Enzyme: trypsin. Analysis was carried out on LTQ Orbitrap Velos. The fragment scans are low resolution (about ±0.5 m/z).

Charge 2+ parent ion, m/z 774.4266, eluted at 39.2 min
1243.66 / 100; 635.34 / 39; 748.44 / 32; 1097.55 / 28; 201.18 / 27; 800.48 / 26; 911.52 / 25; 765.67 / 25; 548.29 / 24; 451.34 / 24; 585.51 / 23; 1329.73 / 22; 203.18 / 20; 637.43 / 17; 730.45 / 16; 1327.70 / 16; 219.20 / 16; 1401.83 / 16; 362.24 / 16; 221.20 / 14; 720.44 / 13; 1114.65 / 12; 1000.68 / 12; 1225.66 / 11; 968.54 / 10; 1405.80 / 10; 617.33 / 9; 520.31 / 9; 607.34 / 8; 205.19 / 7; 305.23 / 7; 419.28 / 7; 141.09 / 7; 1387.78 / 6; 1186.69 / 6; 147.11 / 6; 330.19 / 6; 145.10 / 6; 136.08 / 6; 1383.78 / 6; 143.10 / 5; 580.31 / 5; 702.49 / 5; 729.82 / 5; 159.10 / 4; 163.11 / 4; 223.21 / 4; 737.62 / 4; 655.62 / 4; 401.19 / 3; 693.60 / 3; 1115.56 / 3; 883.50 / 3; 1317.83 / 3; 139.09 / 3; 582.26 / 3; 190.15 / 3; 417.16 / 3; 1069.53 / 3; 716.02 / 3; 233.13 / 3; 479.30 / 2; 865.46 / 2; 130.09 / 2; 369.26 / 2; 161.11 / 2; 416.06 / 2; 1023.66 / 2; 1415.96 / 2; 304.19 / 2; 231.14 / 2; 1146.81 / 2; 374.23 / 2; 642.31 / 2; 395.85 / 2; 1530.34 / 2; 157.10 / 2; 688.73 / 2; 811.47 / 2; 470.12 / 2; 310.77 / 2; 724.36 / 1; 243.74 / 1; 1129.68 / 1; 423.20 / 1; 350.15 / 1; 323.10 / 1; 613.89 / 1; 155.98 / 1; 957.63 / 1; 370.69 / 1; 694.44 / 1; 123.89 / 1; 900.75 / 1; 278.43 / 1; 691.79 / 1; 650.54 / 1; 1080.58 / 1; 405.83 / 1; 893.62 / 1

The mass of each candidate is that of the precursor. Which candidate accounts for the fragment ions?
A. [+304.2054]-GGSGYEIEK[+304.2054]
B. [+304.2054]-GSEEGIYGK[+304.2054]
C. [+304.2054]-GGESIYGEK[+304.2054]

Answer C: [+304.2054]-GGESIYGEK[+304.2054].

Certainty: near certain, 99%
Ion assignments:
b4: 635.34
b5: 748.44
b8: 1097.55
y4: 800.48
b6: 911.52
precursor-H2O++: 765.67
b3: 548.29
y1: 451.34
y3: 637.43
b5-H2O: 730.45
b1: 362.24
a5: 720.44
y6: 1000.68
b7: 968.54
b4-H2O: 617.33
a3: 520.31
a4: 607.34
b2: 419.28
y8: 1186.69
imm. Y: 136.08
y2: 580.31
b2-H2O: 401.19
a6: 883.50
a8: 1069.53